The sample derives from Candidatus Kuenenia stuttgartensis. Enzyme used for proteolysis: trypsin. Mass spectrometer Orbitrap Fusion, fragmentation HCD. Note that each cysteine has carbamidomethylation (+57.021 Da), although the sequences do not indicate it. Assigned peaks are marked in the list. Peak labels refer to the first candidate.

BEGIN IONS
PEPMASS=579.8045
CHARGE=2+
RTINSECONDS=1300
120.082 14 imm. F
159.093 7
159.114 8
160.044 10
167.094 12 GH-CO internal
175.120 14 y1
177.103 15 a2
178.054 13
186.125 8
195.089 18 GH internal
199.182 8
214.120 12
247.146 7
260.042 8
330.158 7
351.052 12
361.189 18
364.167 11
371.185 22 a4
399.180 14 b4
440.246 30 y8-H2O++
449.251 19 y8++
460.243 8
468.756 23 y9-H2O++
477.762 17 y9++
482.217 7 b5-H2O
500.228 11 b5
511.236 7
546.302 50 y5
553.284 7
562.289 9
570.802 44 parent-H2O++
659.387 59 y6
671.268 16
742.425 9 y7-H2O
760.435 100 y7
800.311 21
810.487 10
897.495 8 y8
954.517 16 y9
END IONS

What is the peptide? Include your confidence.
GFGHTIGNSLR (almost certain, 99%)

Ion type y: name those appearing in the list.
y1, y5, y6, y7, y8 and y9.